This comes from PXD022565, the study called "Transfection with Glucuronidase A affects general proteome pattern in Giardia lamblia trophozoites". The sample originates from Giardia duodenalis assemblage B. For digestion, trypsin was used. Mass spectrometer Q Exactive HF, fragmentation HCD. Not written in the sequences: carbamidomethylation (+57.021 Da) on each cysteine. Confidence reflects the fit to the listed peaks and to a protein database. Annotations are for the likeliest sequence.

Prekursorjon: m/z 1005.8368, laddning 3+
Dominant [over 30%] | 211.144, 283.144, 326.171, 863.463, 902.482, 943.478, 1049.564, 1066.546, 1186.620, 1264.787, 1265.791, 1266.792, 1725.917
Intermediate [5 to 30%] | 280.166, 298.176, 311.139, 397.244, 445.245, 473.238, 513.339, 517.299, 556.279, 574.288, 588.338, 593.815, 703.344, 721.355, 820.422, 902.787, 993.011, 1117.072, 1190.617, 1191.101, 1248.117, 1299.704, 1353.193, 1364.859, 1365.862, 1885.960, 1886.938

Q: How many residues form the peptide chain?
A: It has 25 residues.

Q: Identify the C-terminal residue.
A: Lysine, written K.

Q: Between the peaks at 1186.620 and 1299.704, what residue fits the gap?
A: The residue matching the gap of 113.084 is leucine or isoleucine (L/I), residue mass 113.084.

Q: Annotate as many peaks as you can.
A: 326.171 internal PLD | 283.144 a2 | 1186.620 y10 | 943.478 y16^2 | 1725.917 y15 | 1049.564 y9 | 863.463 y15^2 | 211.144 internal PL | 1066.546 y18^2 | 993.011 y17^2 | 1117.072 y19^2 | 311.139 b2 | 1299.704 y11 | 473.238 internal PLDF | 1248.117 y21^2 | 1885.960 y16 | 721.355 internal PLDFTF | 574.288 internal PLDFT | 588.338 y5 | 593.815 y10^2 | 1353.193 y23^2 | 517.299 y4

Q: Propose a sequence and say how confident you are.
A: FYPLDFTFVCPSEIIHFSNLAEQLK
Conf.: 0.99